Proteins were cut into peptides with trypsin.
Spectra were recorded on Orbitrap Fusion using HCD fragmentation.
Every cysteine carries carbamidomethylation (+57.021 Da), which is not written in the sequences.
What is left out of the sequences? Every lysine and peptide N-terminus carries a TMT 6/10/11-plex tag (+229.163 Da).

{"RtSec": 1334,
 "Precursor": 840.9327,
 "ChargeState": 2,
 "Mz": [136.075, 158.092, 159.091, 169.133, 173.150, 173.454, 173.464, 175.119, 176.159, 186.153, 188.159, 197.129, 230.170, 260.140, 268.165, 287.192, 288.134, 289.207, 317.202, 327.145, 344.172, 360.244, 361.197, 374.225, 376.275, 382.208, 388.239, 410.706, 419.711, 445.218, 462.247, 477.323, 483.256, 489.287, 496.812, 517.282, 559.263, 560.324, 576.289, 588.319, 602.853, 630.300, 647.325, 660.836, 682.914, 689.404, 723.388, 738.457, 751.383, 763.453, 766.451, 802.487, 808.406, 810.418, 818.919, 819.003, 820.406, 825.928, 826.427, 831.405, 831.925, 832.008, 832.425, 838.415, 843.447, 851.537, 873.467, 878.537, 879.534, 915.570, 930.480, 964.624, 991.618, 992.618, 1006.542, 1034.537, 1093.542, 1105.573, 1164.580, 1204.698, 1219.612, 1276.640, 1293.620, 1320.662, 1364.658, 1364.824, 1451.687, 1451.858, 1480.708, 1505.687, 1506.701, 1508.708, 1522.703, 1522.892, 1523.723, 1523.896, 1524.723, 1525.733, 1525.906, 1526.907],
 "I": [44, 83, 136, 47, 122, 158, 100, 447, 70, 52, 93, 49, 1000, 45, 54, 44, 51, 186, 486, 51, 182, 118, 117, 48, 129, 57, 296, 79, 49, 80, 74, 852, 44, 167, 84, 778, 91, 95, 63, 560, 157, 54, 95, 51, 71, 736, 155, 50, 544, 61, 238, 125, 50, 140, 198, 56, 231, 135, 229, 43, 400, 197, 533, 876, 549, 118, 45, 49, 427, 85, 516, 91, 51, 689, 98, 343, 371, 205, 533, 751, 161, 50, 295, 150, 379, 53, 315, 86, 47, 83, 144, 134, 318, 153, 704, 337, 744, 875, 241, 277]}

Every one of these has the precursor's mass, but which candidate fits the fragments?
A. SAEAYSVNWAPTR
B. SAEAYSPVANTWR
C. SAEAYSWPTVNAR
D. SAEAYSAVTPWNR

B
Looking at matched b and y ions, we get 14 for A, 21 for B, 15 for C and 14 for D.

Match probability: 0.99
Explained peaks: 136.075 -> immonium Y; 158.092 -> y1-NH3; 159.091 -> immonium W; 169.133 -> int PV-CO; 175.119 -> y1; 197.129 -> int PV; 230.170 -> cleaved tag; 260.140 -> int TW-CO; 268.165 -> int PVA; 288.134 -> int TW; 289.207 -> a1; 317.202 -> b1; 344.172 -> y2-NH3; 360.244 -> a2; 361.197 -> y2; 382.208 -> int PVAN; 388.239 -> b2; 445.218 -> y3-NH3; 462.247 -> y3; 483.256 -> int PVANT; 489.287 -> a3; 517.282 -> b3; 559.263 -> y4-NH3; 560.324 -> a4; 576.289 -> y4; 588.319 -> b4; 630.300 -> y5-NH3; 647.325 -> y5; 723.388 -> a5; 751.383 -> b5; 810.418 -> a6; 820.406 -> b6-H2O; 826.427 -> y7-NH3; 831.925 -> prec-H2O++; 832.425 -> prec-NH3++; 838.415 -> b6; 843.447 -> y7; 930.480 -> y8; 1006.542 -> a8; 1034.537 -> b8; 1093.542 -> y9; 1105.573 -> b9; 1164.580 -> y10; 1219.612 -> b10; 1293.620 -> y11; 1320.662 -> b11; 1364.658 -> y12